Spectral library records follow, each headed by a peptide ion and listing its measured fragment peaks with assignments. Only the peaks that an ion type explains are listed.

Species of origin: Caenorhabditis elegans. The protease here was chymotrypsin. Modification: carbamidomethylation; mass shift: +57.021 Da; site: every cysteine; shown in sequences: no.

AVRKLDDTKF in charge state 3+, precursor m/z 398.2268
120.081:1.00 imm(F)
143.118:0.31 a2
166.087:0.42 y1
171.113:0.08 b2
212.140:0.07 int TK-H2O
230.150:0.20 int TK
231.062:0.06 int DD
294.182:0.14 y2
327.215:0.20 b3
384.273:0.10 int VRK
455.310:0.33 b4
513.316:0.07 int RKLD
540.399:0.43 a5
550.384:0.20 b5-H2O
568.394:0.20 b5
683.421:0.38 b6
780.438:0.07 b7-H2O
798.449:0.47 b7
881.486:0.11 b8-H2O
Assignment confidence: 0.99

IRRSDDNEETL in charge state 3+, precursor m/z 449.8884
132.102:0.33 y1
215.139:0.08 y2-H2O
233.150:0.19 y2
253.166:0.05 b2-NH3
611.327:0.09 b5-NH3
628.353:0.44 b5
725.370:0.05 b6-H2O
726.354:0.16 b6-NH3
743.380:1.00 b6
840.397:0.29 b7-NH3
857.424:0.53 b7
958.471:0.95 a8
968.456:0.10 b8-H2O
969.438:0.08 b8-NH3
986.467:0.79 b8
1087.514:0.59 a9
1097.498:0.04 b9-H2O
1115.509:0.56 b9
1188.561:0.20 a10
1198.546:0.19 b10-H2O
1216.557:0.08 b10
Assignment confidence: 0.99

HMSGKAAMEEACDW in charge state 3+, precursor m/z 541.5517
159.092:1.00 imm(W)
205.097:0.81 y1
241.112:0.20 a2
269.108:0.62 b2
302.114:0.16 y2-H2O
320.126:0.39 y2
472.212:0.21 b9²⁺
683.331:0.18 b7
1072.461:0.33 b10
1143.497:0.17 b11
Assignment confidence: 0.99

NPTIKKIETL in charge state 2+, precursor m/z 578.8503
132.102:0.24 y1
171.113:0.23 int PT-CO
184.108:0.20 a2
195.077:0.35 b2-NH3
199.108:0.17 int PT
212.103:0.41 b2
215.139:0.18 y2-H2O
231.098:0.10 int ET
233.150:0.65 y2
242.187:0.11 int IK
257.198:0.13 int KK
295.141:0.36 b3-H2O
313.151:0.10 b3
370.282:0.12 int IKK
408.225:0.13 b4-H2O
471.330:0.11 int TIKK
603.373:0.27 y5
713.458:0.40 y6-H2O
731.469:0.64 y6
844.552:0.34 y7
924.554:0.11 b8
927.589:0.24 y8-H2O
945.601:0.49 y8
1024.642:0.27 y9-H2O
1042.653:1.00 y9
Assignment confidence: 0.99